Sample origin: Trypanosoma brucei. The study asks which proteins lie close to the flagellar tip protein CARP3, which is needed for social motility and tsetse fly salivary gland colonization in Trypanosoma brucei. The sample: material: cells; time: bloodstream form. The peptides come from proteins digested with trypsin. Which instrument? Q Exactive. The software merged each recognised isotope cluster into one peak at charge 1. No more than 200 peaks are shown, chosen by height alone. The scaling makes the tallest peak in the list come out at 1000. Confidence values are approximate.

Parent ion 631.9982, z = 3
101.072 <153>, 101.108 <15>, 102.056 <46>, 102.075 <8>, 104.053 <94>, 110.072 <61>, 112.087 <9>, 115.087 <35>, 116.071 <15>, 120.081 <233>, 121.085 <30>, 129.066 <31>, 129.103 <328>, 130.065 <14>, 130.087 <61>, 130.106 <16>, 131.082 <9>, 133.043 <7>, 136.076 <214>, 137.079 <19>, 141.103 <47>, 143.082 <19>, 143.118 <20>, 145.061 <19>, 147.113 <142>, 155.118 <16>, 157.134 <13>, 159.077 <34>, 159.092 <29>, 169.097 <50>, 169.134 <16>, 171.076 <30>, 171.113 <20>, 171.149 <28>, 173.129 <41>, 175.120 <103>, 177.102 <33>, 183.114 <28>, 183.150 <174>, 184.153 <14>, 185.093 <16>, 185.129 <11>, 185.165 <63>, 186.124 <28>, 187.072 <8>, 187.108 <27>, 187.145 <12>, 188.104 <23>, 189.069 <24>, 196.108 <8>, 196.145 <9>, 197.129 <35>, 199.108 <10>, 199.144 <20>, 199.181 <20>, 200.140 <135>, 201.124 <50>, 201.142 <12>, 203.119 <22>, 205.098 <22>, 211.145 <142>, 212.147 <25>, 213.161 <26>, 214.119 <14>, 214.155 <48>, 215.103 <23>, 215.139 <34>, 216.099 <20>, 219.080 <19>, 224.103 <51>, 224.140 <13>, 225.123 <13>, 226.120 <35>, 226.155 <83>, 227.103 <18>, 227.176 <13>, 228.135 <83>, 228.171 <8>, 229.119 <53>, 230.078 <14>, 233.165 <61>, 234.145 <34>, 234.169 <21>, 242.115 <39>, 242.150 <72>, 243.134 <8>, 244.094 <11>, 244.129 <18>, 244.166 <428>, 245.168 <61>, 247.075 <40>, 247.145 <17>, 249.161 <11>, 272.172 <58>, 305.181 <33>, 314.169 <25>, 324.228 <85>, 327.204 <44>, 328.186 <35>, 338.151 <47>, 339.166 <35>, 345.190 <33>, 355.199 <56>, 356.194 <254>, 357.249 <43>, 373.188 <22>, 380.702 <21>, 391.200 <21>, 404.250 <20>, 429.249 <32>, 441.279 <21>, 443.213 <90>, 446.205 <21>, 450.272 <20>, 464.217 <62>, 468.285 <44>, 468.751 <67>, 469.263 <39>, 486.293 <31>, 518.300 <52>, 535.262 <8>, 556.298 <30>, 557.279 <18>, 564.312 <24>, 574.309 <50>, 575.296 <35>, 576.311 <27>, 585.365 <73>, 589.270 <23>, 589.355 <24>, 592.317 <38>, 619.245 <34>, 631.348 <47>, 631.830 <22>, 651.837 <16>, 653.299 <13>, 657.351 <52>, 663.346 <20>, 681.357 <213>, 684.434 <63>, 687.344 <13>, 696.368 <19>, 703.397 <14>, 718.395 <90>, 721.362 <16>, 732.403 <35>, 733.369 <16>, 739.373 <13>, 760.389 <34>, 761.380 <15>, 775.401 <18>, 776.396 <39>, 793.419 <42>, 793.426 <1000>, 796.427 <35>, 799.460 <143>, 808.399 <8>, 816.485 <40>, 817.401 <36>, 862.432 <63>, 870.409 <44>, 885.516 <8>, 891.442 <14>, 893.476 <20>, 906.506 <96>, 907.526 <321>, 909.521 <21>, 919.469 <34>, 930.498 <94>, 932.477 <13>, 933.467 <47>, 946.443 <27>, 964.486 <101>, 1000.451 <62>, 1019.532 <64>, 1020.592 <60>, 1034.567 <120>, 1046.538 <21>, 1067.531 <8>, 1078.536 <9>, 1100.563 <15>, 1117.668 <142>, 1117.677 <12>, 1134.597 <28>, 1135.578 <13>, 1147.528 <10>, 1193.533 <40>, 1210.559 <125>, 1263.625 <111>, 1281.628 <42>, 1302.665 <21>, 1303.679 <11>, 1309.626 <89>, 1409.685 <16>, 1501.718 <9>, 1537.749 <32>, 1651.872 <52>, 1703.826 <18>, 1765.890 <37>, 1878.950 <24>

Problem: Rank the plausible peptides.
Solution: KDGKYPAGFMDVVEIPK
Confidence: secure

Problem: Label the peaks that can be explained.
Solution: 101.108 a1 | 102.056 imm. E | 104.053 imm. M | 120.081 imm. F | 121.085 imm. F iso1 | 129.103 y1-18 | 130.087 y1-17 | 130.106 y1-18 iso1 | 136.076 imm. Y | 137.079 imm. Y iso1 | 147.113 y1 | 226.120 b2-18 | 226.155 y2-18 | 227.103 b2-17 | 244.129 b2 | 244.166 y2 | 245.168 y2 iso1 | 314.169 DVV internal | 328.186 VVE internal | 345.190 b6(2+) | 357.249 y3 | 373.188 PAGF internal | 380.702 b7(2+) | 429.249 b4 | 443.213 DVVE internal | 464.217 DGKY internal | 468.285 y4-18 | 469.263 y4-17 | 486.293 y4 | 564.312 a5 | 574.309 b5-18 | 585.365 y5 | 592.317 b5 | 651.837 y12(2+) | 684.434 y6 | 732.403 a7 | 733.369 y13(2+) | 760.389 b7 | 799.460 y7 | 817.401 b15-17(2+) | 930.498 y8 | 964.486 b9 | 1134.597 y10 | 1193.533 b11-17 | 1210.559 b11 | 1281.628 a12 | 1302.665 y12 | 1303.679 y12 iso1 | 1309.626 b12 | 1537.749 b14 | 1765.890 y16

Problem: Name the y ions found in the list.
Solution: y1, y2, y3, y4, y5, y6, y7, y8, y10, y12, y13 and y16.

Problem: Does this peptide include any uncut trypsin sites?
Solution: 2 found, after K1 and K4.